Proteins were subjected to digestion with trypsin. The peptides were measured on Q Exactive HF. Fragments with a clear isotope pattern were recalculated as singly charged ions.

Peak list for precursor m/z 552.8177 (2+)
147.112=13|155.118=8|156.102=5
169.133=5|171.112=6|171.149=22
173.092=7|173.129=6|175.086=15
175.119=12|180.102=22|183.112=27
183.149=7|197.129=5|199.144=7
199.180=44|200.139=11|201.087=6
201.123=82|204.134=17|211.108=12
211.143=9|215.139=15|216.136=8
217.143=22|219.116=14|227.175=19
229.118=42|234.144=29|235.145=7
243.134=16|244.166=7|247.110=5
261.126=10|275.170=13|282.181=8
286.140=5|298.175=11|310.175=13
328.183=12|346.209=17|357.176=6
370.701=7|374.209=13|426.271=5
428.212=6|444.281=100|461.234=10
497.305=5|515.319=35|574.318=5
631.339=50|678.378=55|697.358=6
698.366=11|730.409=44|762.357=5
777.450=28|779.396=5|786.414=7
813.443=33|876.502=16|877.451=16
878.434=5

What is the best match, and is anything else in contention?
EVVVYAPLSK (confident)

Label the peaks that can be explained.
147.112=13 y1|155.118=8 ?|156.102=5 ?
169.133=5 ?|171.112=6 ?|171.149=22 internal VV-CO
173.092=7 ?|173.129=6 ?|175.086=15 ?
175.119=12 ?|180.102=22 ?|183.112=27 ?
183.149=7 internal PL-CO|197.129=5 ?|199.144=7 internal VV
199.180=44 ?|200.139=11 ?|201.087=6 ?
201.123=82 a2|204.134=17 ?|211.108=12 b2-H2O
211.143=9 internal PL|215.139=15 ?|216.136=8 y2-H2O
217.143=22 ?|219.116=14 ?|227.175=19 ?
229.118=42 b2|234.144=29 y2|235.145=7 ?
243.134=16 ?|244.166=7 ?|247.110=5 ?
261.126=10 ?|275.170=13 ?|282.181=8 internal APL
286.140=5 ?|298.175=11 internal PLS|310.175=13 b3-H2O
328.183=12 b3|346.209=17 ?|357.176=6 ?
370.701=7 ?|374.209=13 ?|426.271=5 y4-H2O
428.212=6 ?|444.281=100 y4|461.234=10 ?
497.305=5 y5-H2O|515.319=35 y5|574.318=5 ?
631.339=50 ?|678.378=55 y6|697.358=6 ?
698.366=11 ?|730.409=44 ?|762.357=5 ?
777.450=28 y7|779.396=5 ?|786.414=7 ?
813.443=33 ?|876.502=16 ?|877.451=16 ?
878.434=5 ?

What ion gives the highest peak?
That's y4 at m/z 444.281, in other words the last 4 residues (PLSK), charge 1+.